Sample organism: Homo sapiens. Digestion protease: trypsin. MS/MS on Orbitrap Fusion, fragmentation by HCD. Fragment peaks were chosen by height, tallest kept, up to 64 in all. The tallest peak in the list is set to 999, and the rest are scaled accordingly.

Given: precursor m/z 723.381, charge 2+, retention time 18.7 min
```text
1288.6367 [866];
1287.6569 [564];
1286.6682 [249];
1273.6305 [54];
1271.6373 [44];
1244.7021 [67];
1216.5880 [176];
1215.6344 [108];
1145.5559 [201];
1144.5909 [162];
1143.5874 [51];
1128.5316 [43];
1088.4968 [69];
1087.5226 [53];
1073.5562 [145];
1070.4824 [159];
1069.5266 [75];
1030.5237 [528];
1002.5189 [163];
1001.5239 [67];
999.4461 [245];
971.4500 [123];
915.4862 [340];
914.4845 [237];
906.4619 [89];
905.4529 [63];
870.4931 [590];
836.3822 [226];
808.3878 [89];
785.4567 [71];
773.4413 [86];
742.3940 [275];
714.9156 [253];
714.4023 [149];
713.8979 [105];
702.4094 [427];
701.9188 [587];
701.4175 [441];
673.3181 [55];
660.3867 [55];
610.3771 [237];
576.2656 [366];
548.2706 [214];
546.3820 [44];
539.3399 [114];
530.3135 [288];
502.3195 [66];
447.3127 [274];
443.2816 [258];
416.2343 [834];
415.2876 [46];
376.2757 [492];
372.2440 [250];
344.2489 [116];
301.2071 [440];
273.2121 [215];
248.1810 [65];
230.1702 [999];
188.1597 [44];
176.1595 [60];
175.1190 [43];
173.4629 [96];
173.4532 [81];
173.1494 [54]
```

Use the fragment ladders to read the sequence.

The neutral mass of the precursor (m/z 723.381, 2+) is 1444.747 Da.

y ladder as read from the C-terminus, with water plus a proton (19.018) as the base:
y1 376.2757: +357.2579 = K(+229.16)
y2 447.3127: +71.0370 = A
y3 610.3771: +163.0644 = Y
y4 773.4413: +163.0642 = Y
y5 870.4931: +97.0518 = P
y6 1030.5237: +160.0306 = C(+57.02)
y7 1145.5559: +115.0322 = D
Final y -> MH+: 300.20 = A with the terminal +229.16

Reading from the N-terminal end, the b series starts at a proton (1.007):
b1 301.2071: +300.1998 = A with the terminal +229.16
b2 416.2343: +115.0272 = D
b3 576.2656: +160.0313 = C(+57.02)
b4 673.3181: +97.0525 = P
b5 836.3822: +163.0641 = Y
b6 999.4461: +163.0639 = Y
b7 1070.4824: +71.0363 = A
From the final b ion to the full peptide (MH+, water subtracted): 357.26 = K(+229.16)

The peptide that matches is [TMT6plex]-ADC[Carbamidomethyl]PYYAK[TMT6plex], with a calculated mass of 1444.743 Da.

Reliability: secure, 99%
Peak labels:
  230.17 cleaved tag
  273.21 a1
  301.21 b1
  376.28 y1
  416.23 b2
  447.31 y2
  548.27 a3
  576.27 b3
  610.38 y3
  673.32 b4
  773.44 y4
  808.39 a5
  836.38 b5
  870.49 y5
  971.45 a6
  999.45 b6
  1030.52 y6
  1070.48 b7
  1128.53 y7-17
  1145.56 y7
Looks chimeric with: [TMT6plex]-AAASPDYYK[TMT6plex], charge 2, m/z 722.40; its peaks: b2 372.24, b3 443.28, b4 530.31, y2 539.34, b6 742.39, b7 905.45, y5 914.48, y8 1143.59